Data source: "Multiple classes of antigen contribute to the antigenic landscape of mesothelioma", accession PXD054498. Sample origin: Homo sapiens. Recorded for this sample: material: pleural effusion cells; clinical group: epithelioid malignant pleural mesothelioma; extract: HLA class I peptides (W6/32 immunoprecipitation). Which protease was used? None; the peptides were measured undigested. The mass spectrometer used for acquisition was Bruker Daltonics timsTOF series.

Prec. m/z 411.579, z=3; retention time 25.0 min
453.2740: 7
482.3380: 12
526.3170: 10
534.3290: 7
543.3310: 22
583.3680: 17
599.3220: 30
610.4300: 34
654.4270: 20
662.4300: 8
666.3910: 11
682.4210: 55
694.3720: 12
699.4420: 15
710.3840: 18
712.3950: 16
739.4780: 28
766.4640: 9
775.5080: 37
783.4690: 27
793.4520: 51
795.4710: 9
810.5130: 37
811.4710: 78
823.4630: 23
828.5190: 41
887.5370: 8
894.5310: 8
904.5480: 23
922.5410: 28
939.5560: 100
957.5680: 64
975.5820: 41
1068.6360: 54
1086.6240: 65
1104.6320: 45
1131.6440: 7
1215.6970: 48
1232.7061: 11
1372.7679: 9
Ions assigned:
662.4300  y5
775.5080  y6 +L
904.5480  y7 +E
975.5820  y8 +A
1104.6320  y9 +E
939.5560  b8
534.3290  b9^2 +K
887.5370  y7-17
957.5680  y8-18
1086.6240  y9-18
710.3840  b6-17
823.4630  b7-17
922.5410  b8-17
482.3380  int. LRLV
Peptide call: KEAELRLVKF
Conf.: 0.99
Mods: none
Formula: C57H97N15O15
Monoisotopic mass: 1231.7289 Da
Explained intensity: 42%
Bond coverage: 7 of 9
Protein: E3 ubiquitin-protein ligase RNF213 (RNF213, Q63HN8)
Location: 4774-4783
Organism: Homo sapiens
Neutral mass: 1231.715 Da